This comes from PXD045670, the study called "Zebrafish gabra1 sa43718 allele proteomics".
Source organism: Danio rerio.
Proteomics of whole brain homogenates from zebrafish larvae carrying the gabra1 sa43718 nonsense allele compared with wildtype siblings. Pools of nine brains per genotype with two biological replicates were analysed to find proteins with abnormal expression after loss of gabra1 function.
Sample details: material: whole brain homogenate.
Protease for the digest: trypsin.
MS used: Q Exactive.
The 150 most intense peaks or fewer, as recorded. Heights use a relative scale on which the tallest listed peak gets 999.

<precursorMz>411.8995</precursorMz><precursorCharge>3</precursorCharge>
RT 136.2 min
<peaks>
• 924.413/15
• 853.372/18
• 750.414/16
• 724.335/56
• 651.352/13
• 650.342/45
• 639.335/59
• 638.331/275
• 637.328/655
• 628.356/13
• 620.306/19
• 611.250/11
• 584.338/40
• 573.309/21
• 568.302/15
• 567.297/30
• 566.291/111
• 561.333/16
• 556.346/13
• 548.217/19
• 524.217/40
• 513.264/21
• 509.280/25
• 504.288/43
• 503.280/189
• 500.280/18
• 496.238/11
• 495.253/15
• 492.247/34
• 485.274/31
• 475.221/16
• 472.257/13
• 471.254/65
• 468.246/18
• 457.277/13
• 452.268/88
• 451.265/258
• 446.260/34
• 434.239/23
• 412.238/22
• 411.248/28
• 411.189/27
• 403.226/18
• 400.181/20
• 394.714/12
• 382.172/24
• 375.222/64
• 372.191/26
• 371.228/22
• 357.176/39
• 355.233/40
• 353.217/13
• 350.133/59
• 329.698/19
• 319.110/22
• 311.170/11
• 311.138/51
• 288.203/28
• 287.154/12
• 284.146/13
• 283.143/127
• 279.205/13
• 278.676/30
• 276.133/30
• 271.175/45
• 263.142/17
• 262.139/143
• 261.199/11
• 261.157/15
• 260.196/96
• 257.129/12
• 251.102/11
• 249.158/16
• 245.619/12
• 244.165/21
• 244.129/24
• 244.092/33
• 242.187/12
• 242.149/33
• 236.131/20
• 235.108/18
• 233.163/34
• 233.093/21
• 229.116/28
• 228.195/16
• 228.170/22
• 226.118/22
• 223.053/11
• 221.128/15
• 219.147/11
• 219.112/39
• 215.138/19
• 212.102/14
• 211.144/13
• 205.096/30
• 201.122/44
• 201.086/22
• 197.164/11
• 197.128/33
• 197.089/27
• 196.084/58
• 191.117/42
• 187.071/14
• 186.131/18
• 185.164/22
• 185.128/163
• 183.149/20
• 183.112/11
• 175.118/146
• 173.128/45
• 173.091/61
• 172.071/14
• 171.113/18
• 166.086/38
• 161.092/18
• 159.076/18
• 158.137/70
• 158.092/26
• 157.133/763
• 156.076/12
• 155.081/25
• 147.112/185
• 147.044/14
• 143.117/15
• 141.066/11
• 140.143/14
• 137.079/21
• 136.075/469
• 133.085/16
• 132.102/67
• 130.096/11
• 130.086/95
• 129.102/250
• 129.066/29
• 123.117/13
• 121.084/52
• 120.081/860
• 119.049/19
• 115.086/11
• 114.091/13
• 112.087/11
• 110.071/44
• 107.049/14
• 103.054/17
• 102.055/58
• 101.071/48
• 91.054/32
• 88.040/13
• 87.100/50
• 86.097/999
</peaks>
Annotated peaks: 147.112 = y1, 262.139 = y2, 375.222 = y3, 446.260 = y4, 503.280 = y5, 650.342 = y6, 228.170 = b2, 471.254 = b4, 236.131 = b4^2, 584.338 = b5, 394.714 = b7^2, 129.102 = y1-18, 130.086 = y1-17, 244.129 = y2-18, 485.274 = y5-18, 495.253 = y9-17^2, 211.144 = b2-17, 556.346 = a5, 242.149 = internal GAL, 276.133 = internal FGA, 357.176 = internal QDL, 86.097 = imm. L/I, 88.040 = imm. D, 101.071 = imm. Q, 120.081 = imm. F, 87.100 = imm. L/I+i, 121.084 = imm. F+i, 263.142 = y2+i, 472.257 = b4+i, 504.288 = y5+i
Match: VKQDLFGALDK [almost certain]
Chemical formula: C56H92N14O17
Monoisotopic mass: 1232.6765 Da
Bonds covered: 8 of 10
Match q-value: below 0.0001
Measured neutral mass: 1232.677 Da
Stretches of unproven order: V1-K2, Q3-D4